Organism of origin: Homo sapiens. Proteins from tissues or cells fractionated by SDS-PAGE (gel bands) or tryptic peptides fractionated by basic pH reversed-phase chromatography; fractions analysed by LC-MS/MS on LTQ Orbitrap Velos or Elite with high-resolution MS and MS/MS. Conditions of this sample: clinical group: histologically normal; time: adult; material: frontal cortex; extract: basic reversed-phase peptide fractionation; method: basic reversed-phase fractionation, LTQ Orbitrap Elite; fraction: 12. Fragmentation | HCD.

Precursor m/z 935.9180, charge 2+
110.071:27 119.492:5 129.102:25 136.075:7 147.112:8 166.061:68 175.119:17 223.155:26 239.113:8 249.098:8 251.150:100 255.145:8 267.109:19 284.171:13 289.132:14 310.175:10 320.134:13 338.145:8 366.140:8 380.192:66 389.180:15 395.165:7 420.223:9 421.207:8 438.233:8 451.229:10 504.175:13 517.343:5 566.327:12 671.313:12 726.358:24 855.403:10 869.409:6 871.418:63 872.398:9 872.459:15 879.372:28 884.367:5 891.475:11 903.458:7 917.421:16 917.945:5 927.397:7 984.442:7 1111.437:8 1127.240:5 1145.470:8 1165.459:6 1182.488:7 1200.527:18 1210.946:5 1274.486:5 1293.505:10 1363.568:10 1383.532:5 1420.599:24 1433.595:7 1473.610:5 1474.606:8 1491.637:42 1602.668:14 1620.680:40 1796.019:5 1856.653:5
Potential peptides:
1) IHEAGYSEEEC(cam)KQYK	99%
Modified residues: carbamidomethylation on C11
Molecular formula: C80H119N21O29S
Protein: Guanine nucleotide-binding protein G(i) subunit alpha-1 (GNAI1, P63096)
Taxon: Homo sapiens
Measured neutral mass: 1869.821 Da
Annotation:
110.071 → imm H
129.102 → y1-H2O
136.075 → imm Y
147.112 → y1
223.155 → a2
239.113 → int HE-CO
249.098 → int HE-H2O
251.150 → b2
267.109 → int HE
289.132 → int C(cam)K
310.175 → y2
320.134 → int HEA-H2O
338.145 → int HEA
380.192 → b3
395.165 → int HEAG
420.223 → y3-H2O
421.207 → y3-NH3
438.233 → y3
451.229 → b4
566.327 → y4
671.313 → b6
726.358 → y5
855.403 → y6
879.372 → y14^2
927.397 → prec-NH3^2
984.442 → y7
1145.470 → b10
1363.568 → y10
1420.599 → y11
1433.595 → b12
1474.606 → y12-NH3
1491.637 → y12
1602.668 → y13-H2O
1620.680 → y13